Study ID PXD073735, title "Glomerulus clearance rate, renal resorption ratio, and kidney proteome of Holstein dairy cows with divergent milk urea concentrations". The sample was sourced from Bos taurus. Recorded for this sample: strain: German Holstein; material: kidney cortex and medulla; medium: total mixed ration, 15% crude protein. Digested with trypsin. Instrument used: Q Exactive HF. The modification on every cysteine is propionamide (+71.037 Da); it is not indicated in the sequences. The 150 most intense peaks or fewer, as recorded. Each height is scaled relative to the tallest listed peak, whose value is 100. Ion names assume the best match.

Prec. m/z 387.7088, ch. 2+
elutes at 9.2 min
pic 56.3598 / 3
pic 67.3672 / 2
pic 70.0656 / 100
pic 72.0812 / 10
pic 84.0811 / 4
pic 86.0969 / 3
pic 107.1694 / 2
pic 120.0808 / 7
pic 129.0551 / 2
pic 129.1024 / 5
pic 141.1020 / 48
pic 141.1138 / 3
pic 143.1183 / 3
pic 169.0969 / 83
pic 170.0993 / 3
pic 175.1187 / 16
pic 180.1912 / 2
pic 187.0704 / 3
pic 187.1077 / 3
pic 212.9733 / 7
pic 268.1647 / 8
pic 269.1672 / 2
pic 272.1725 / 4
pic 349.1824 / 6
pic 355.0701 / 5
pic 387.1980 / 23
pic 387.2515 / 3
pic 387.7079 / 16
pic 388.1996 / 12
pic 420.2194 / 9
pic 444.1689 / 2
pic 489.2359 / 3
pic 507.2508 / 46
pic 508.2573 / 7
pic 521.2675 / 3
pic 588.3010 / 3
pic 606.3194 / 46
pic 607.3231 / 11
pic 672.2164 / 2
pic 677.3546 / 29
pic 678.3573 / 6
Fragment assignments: immonium P (70.0656), b2 (169.0969), a2 (141.1020), y6 (606.3194), y5 (507.2508), y7 (677.3546), y1 (175.1187), p^2 (387.7079), y6 13C (607.3231), immonium V (72.0812), y4 (420.2194), b3 (268.1647), y5 13C (508.2573), y7 13C (678.3573), y3 (349.1824), b2 13C (170.0993), y5-H2O (489.2359), VS internal (187.1077), b3 13C (269.1672)
Peptide matches:
* PAVSASSR (very high)
Modifications: none
Elemental formula: C31H55N11O12
Calculated monoisotopic mass: 773.4032 Da
Mass error: -0.2 ppm
Bonds covered: 6 of 7
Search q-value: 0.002
Protein's organism: Bos taurus
Precursor neutral mass: 773.403 Da
Order taken from the database: none